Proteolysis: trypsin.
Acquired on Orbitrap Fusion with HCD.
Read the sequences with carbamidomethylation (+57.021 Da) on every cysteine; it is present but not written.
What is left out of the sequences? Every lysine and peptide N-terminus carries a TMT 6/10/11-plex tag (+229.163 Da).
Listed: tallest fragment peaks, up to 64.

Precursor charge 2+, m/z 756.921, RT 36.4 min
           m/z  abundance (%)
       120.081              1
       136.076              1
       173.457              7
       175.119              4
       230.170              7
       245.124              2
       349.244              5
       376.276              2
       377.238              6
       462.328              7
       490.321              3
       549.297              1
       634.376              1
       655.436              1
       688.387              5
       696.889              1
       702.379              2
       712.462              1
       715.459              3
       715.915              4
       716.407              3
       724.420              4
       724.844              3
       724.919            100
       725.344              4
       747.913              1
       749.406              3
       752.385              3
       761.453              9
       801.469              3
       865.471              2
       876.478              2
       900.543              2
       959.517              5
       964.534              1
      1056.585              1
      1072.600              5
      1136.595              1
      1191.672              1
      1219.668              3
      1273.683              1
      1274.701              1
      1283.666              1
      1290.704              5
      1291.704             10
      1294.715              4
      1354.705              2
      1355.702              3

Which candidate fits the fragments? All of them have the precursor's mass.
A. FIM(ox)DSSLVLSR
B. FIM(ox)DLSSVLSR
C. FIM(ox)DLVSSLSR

C.

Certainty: 99%
Ion assignments: y1 at 175.12 | y5 at 549.30 | y7 at 761.45 | y8 at 876.48 | y10 at 1136.60 | b1 at 377.24 | b2 at 490.32 | b4 at 752.39 | b5 at 865.47 | b6 at 964.53 | y2-NH3 at 245.12 | y9-CH4SO at 959.52 | y10-CH4SO at 1072.60 | b4-CH4SO at 688.39 | b5-CH4SO at 801.47 | b6-CH4SO at 900.54 | a1 at 349.24 | a2 at 462.33 | prec-CH4SO 2+ at 724.92 | prec-H2O 2+ at 747.91 | immonium F at 120.08 | tag ion at 230.17